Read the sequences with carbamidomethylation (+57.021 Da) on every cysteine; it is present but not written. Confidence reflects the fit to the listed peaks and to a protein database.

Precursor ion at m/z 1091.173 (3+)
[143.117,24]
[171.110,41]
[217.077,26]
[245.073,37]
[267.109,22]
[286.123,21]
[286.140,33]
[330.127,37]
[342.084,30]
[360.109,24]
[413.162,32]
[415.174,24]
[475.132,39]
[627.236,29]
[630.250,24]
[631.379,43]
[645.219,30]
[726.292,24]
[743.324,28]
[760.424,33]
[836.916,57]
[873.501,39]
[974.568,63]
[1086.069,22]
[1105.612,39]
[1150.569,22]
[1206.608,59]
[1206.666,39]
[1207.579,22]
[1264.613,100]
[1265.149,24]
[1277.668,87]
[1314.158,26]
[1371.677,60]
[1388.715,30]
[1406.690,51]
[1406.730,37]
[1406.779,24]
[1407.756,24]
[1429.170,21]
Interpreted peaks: y5 (631.379) | y6 (760.424) | y7 (873.501) | y8 (974.568) | y9 (1105.612) | y11 (1277.668) | y12 (1406.730) | y14^2+ (836.916) | y22^2+ (1264.613) | y23^2+ (1314.158) | y24^2+ (1371.677) | y25^2+ (1429.170) | b2 (171.110) | b3 (286.140) | y12-18 (1388.715) | b6-18 (627.236) | b7-18 (726.292) | a2 (143.117) | internal HE (267.109) | internal DEDD (475.132)
Candidate: VADEDDVDNEEAALLHEEATMTIEELLTR (0.99)
Mods: none | Formula: C136H219N35O56S | Calculated mass: 3270.5086 Da | Explained intensity: 58% | Backbone bonds with an ion: 14 of 28 | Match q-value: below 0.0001 | Observed mass: 3270.497 Da | Order not fixed by the main ion series: V1-A2, D8-L15, H16-E17, A19-T20, E25-R29

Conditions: Sample source (organism): Homo sapiens. Experimental condition: material: induced pluripotent stem cells; strain: 32R1-P32. Protease used: trypsin. The instrument was TripleTOF 5600.